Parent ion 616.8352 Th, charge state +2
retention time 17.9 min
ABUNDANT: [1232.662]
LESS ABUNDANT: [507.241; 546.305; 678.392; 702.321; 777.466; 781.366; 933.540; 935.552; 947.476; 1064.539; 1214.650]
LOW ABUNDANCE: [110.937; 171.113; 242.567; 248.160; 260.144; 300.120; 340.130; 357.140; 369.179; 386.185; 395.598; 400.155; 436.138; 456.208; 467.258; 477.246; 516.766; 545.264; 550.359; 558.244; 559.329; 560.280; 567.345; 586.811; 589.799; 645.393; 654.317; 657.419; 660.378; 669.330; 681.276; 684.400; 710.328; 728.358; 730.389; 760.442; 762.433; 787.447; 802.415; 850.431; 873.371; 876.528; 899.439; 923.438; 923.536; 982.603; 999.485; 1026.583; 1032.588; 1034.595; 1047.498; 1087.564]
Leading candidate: [Delta:H(2)C(2)]-DGTGVVEFVRK
Match confidence: 85%
Modifications: an acetaldehyde adduct on the N-terminus
Error: -0.2 ppm
Backbone bonds with an ion: 6 of 10
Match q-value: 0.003
Protein match: Serine/arginine-rich splicing factor 1 (SRSF1, Q07955)
Residues: 155-165
Observed mass: 1231.656 Da
Assigned peaks:
678.392  y5+
777.466  y6+
876.528  y7+
933.540  y8+
1034.595  y9+
546.305  y10++
300.120  b3+
357.140  b4+
456.208  b5+
660.378  y5-H2O+
760.442  y6-NH3+
1232.662  prec+

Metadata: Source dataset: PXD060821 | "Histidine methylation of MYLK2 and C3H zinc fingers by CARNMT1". The study covers Caenorhabditis elegans and Homo sapiens. Acetone-precipitated or gel-excised proteins, reduced/alkylated, trypsin or Lys-C digested, ZipTip C18 cleanup; nanoElute C18 Aurora column, 30 min gradient, timsTOF Pro DDA top 10. The sample: strain: Flp-In T-REx 293 (HEK293-derived). Protein digestion was performed with trypsin. Data acquired on timsTOF Pro.